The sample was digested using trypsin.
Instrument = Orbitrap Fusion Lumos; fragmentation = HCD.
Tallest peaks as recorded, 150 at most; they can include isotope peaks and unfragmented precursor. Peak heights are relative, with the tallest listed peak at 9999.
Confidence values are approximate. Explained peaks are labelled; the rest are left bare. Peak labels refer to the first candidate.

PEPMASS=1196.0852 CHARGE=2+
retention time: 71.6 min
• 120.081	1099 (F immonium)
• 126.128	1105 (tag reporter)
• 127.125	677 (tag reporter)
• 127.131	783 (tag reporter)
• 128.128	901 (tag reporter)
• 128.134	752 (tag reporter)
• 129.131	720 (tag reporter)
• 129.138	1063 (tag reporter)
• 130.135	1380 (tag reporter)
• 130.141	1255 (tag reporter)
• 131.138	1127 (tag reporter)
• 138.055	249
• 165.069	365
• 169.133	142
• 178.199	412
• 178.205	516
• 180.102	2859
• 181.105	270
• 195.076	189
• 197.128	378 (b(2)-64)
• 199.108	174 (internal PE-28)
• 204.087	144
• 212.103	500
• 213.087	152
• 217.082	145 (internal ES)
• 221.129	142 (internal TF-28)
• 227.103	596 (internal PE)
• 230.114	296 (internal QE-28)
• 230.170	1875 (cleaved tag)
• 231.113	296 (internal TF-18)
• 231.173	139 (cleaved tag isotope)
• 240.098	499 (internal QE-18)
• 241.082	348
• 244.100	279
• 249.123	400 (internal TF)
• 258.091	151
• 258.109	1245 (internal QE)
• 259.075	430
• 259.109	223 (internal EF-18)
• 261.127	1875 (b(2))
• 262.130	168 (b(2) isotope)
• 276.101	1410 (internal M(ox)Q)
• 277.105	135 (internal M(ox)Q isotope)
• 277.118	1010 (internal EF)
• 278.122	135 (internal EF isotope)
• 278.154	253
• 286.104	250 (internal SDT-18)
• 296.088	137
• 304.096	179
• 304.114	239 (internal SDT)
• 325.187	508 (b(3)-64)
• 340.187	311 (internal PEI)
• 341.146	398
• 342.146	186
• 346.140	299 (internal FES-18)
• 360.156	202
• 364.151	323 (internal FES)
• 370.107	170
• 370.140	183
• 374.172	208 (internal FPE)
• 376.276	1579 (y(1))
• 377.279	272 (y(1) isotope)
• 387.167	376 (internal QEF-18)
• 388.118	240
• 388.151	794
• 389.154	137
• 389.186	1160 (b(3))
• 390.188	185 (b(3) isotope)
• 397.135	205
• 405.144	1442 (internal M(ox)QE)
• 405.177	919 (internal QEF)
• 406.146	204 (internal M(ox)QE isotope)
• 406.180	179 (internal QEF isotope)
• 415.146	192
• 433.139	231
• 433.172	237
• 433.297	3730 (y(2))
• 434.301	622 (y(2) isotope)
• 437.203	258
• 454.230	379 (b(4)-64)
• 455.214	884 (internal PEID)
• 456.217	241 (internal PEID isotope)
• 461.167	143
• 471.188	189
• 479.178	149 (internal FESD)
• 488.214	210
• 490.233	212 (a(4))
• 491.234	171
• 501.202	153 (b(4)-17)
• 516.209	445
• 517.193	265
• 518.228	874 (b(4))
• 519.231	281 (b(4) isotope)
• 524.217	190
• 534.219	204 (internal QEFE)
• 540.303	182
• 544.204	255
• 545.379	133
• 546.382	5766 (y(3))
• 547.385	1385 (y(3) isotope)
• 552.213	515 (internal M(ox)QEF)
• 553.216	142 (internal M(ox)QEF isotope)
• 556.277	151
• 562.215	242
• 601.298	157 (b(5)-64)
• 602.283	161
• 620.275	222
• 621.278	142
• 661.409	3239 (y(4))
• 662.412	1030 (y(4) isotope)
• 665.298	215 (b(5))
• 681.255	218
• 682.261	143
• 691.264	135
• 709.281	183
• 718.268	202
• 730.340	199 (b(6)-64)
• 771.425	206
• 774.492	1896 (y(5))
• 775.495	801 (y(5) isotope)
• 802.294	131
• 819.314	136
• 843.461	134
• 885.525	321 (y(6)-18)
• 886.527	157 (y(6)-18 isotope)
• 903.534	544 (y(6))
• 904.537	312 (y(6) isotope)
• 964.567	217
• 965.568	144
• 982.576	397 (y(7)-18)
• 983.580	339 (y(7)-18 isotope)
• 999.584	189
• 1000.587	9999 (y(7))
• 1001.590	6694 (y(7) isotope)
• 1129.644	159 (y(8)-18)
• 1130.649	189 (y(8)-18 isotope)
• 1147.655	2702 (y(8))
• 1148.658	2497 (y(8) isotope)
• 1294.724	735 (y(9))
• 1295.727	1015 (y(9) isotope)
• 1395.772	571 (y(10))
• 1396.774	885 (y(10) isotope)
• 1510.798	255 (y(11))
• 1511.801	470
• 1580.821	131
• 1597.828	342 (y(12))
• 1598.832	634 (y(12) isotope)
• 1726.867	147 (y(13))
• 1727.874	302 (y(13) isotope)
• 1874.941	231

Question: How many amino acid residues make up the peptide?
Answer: 18 residues.

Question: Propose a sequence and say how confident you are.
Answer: IM(ox)QEFESDTFFPEIDLGK(tmt) 0.99